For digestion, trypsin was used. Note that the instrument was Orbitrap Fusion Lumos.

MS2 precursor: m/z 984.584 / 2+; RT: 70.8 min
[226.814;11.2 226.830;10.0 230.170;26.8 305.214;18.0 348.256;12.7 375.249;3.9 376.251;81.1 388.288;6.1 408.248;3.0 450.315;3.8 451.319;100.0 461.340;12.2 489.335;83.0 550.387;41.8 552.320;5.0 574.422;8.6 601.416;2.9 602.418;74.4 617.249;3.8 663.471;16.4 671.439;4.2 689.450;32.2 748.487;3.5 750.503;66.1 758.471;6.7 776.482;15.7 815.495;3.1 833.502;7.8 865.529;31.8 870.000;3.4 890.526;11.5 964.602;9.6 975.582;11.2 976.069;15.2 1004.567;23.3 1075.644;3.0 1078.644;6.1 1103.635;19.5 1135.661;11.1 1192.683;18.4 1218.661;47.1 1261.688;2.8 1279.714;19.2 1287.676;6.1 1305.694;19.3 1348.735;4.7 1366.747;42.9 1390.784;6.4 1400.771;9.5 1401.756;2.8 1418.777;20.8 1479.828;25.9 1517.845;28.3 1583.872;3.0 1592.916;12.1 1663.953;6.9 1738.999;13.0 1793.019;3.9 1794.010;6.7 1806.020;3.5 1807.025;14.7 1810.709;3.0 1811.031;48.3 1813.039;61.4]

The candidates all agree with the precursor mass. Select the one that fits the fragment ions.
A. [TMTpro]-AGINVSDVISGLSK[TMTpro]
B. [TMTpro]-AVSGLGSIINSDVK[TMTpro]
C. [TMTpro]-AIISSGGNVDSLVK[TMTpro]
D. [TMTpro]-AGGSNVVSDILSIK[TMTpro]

[TMTpro]-AIISSGGNVDSLVK[TMTpro], choice C. Matched b and y ions by option: 4 for A, 6 for B, 26 for C and 4 for D.

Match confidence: 99%
Peak assignments: cleaved tag (305.214), a1 (348.256), b1 (376.251), y1 (451.319), a2 (461.340), b2 (489.335), y2 (550.387), a3 (574.422), b3 (602.418), y3 (663.471), b4-H2O (671.439), b4 (689.450), a5 (748.487), y4 (750.503), b5-H2O (758.471), b5 (776.482), b6-H2O (815.495), b6 (833.502), y5 (865.529), b7 (890.526), y6 (964.602), precursor-H2O++ (975.582), precursor-NH3++ (976.069), b8 (1004.567), a9 (1075.644), y7 (1078.644), b9 (1103.635), y8 (1135.661), y9 (1192.683), b10 (1218.661), y10 (1279.714), b11-H2O (1287.676), b11 (1305.694), y11-H2O (1348.735), y11 (1366.747), a12 (1390.784), b12-H2O (1400.771), b12-NH3 (1401.756), b12 (1418.777), y12 (1479.828), b13 (1517.845), y13 (1592.916)